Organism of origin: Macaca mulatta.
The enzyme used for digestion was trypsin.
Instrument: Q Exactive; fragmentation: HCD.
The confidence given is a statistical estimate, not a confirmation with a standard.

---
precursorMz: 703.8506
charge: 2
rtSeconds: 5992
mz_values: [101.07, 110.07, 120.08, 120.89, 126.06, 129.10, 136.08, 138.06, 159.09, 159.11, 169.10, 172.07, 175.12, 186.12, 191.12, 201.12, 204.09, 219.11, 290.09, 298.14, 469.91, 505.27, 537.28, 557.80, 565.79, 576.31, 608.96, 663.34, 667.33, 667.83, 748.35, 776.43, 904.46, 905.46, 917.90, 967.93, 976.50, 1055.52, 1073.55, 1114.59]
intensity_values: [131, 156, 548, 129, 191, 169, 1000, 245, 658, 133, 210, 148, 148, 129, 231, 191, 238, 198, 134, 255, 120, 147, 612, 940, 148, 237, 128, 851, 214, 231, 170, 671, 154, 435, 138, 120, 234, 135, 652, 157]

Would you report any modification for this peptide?
None to report.

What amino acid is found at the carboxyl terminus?
R, that is, arginine.

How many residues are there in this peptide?
A total of 14 residues.

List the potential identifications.
1. AFDPAELSAASATR - 99%

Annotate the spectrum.
663.34 (y7) | 776.43 (y8) | 1073.55 (y11) | 537.28 (y11(2+)) | 120.08 (imm(F)) | 905.46 (y9) | 298.14 (internal-PAE) | 576.31 (y6) | 976.50 (y10) | 191.12 (a2) | 169.10 (internal-PA) | 219.11 (b2) | 201.12 (internal-LS) | 175.12 (y1) | 505.27 (y5)

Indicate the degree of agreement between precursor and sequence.
Against the calculated m/z of 703.8492, the error is +2.1 ppm.

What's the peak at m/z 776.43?
Assignment for m/z 776.43: y8, i.e. the last 8 residues (LSAASATR), charge 1+.

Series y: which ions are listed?
y1, y5, y6, y7, y8, y9, y10 and y11.